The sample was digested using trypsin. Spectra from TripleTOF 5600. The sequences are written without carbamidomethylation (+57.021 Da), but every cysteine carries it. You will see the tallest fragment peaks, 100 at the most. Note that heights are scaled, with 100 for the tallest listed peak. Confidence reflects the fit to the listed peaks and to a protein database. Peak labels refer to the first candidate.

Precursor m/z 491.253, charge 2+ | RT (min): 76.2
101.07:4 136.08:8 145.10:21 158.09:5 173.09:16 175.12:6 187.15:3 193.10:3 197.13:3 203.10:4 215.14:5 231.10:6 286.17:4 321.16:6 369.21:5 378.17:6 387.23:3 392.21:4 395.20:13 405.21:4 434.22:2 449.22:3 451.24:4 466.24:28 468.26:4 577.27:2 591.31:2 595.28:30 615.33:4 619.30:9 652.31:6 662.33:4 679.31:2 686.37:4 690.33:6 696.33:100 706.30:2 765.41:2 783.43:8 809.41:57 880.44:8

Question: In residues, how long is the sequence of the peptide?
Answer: Length: 9 residues.

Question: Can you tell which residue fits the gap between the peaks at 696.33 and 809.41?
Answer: The difference is 113.08, which corresponds to leucine or isoleucine (L/I), residue mass 113.08.

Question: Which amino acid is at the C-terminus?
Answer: That is arginine (R).

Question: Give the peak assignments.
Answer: 175.12 (y1+); 395.20 (y3+); 466.24 (y4+); 595.28 (y5+); 696.33 (y6+); 809.41 (y7+); 405.21 (y7++); 880.44 (y8+); 173.09 (b2+); 286.17 (b3+); 158.09 (y1-NH3+); 321.16 (y2-NH3+); 378.17 (y3-NH3+); 449.22 (y4-NH3+); 577.27 (y5-H2O+); 679.31 (y6-NH3+); 369.21 (b4-H2O+); 145.10 (a2+); 197.13 (int IT-H2O); 215.14 (int IT); 136.08 (imm(Y))

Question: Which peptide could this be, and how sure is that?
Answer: TAITEAGYR, 99%

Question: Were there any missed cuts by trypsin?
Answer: No missed sites.

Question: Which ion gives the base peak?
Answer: m/z 696.33 corresponds to y6+, i.e. the last 6 residues (TEAGYR), charge 1+.

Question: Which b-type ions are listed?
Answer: b2 and b3.